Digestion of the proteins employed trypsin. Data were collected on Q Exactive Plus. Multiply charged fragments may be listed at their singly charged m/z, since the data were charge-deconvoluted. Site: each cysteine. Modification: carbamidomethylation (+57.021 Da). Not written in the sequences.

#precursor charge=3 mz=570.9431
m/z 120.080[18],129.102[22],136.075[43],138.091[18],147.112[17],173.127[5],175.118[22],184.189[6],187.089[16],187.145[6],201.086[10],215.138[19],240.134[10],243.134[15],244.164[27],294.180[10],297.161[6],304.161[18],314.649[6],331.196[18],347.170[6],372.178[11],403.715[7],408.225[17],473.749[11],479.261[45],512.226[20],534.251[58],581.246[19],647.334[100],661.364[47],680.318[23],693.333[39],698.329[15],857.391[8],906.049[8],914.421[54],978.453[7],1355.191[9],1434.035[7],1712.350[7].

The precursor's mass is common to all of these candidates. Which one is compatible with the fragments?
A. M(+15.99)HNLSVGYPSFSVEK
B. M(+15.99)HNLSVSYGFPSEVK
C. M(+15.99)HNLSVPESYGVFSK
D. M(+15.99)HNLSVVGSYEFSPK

Selected: D, M(+15.99)HNLSVVGSYEFSPK.

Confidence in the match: secure, 98%
Peak annotations:
| m/z | ion |
|---|---|
| 120.080 | imm F |
| 129.102 | y1-18 |
| 136.075 | imm Y |
| 147.112 | y1 |
| 244.164 | y2 |
| 331.196 | y3 |
| 512.226 | b4 |
| 581.246 | b5-18 |
| 680.318 | b6-18 |
| 698.329 | b6 |
| 857.391 | y7 |
| 914.421 | y8 |